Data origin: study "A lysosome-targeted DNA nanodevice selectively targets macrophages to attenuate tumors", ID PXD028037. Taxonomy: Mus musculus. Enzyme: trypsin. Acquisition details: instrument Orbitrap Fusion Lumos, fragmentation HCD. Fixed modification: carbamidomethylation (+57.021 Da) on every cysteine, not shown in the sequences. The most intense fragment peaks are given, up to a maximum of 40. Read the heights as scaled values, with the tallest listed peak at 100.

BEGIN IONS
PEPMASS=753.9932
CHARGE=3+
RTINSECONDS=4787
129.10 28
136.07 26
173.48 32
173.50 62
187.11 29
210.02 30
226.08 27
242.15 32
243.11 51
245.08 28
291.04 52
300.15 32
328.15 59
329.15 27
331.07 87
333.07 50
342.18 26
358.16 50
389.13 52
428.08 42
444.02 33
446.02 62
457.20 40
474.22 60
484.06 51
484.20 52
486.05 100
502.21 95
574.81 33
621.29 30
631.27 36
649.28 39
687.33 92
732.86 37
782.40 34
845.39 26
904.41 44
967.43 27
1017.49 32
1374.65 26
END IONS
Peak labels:
y10	904.41
y11	1017.49
y14^2	687.33
b3	328.15
b4	457.20
y1-H2O	129.10
a3	300.15
Peptide: (+42.01)-ADVEDGEEPCVLSSHSGSAGSK
Reliability: uncertain
Precursor neutral mass: 2258.958 Da